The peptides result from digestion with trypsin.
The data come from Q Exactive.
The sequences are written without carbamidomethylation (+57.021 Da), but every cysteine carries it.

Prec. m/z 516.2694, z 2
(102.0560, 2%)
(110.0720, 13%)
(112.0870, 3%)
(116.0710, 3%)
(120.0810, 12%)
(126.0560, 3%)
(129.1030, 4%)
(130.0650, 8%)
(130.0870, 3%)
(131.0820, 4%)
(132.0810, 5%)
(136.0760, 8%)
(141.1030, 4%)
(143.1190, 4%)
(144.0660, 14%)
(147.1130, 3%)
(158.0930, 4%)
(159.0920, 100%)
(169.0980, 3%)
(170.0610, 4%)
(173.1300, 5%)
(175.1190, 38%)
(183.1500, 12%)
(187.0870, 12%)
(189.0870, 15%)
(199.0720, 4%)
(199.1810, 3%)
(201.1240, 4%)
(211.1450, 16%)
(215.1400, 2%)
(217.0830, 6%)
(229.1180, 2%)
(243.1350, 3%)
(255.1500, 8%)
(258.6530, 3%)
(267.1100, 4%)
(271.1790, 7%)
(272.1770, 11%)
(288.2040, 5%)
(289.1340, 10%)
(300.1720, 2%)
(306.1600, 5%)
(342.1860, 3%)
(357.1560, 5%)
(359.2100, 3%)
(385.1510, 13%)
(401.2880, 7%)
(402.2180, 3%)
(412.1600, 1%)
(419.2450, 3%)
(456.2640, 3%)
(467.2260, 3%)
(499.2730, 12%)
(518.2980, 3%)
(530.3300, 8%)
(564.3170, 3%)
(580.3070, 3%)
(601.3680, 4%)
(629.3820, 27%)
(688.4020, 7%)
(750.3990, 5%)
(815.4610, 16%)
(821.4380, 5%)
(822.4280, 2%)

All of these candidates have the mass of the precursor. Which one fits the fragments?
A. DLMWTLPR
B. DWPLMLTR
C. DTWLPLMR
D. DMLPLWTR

C fits best. Matched b and y ions stand at 4 for A, 1 for B, 7 for C and 1 for D.

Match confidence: 0.99
Peak annotations:
imm. W 159.0920
y1 175.1190
y5 629.3820
y6 815.4610
internal-LP 211.1450
a2 189.0870
b3-H2O 385.1510
y4-NH3 499.2730
internal-LP-CO 183.1500
internal-WL-CO 272.1770
y2-NH3 289.1340
b2 217.0830
y2 306.1600
y1-NH3 158.0930
b2-H2O 199.0720
internal-PLM 342.1860
y4²⁺ 258.6530
y3 419.2450
imm. R-NH3 112.0870
y3-NH3 402.2180
internal-WL 300.1720